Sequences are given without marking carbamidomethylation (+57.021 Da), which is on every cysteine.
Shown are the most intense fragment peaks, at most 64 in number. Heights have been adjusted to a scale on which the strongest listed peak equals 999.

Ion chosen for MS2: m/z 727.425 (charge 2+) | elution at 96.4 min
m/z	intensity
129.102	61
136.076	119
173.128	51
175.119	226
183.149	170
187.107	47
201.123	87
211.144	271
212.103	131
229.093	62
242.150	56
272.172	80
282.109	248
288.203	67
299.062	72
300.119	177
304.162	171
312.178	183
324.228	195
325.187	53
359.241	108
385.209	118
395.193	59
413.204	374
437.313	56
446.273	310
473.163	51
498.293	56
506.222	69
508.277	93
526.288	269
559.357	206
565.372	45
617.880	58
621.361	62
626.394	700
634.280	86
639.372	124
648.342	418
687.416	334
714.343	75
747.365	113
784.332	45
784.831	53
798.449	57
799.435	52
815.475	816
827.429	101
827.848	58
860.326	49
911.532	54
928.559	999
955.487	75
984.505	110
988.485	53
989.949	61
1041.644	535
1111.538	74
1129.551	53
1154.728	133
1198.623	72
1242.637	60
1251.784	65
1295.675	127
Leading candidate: DSPLLLQQISALR
Match confidence: almost certain, 99%
Could also be: none
PTMs: none
Calculated monoisotopic mass: 1452.8300 Da
Share of listed intensity explained: 72%
Backbone bonds with an ion: 11 of 12
Precursor neutral mass: 1452.835 Da
Residues the ladder does not order: D1-S2
Assignments:
175.119	y(1)
288.203	y(2)
359.241	y(3)
446.273	y(4)
559.357	y(5)
687.416	y(6)
815.475	y(7)
928.559	y(8)
1041.644	y(9)
1154.728	y(10)
1251.784	y(11)
626.394	y(11)^2+
300.119	b(3)
413.204	b(4)
526.288	b(5)
639.372	b(6)
798.449	y(7)-NH3
911.532	y(8)-NH3
617.880	y(11)-NH3^2+
282.109	b(3)-H2O
395.193	b(4)-H2O
508.277	b(5)-H2O
621.361	b(6)-H2O
385.209	a(4)
498.293	a(5)
173.128	internal IS-CO
183.149	internal PL-CO
201.123	internal IS
211.144	internal PL
242.150	internal LQ
324.228	internal PLL
437.313	internal PLLL
565.372	internal PLLLQ

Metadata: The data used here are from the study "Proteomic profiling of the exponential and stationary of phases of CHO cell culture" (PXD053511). Organism of origin: Cricetulus griseus. Proteolysis: trypsin. Mass spectrometer: Orbitrap Eclipse. Fragmentation method: HCD.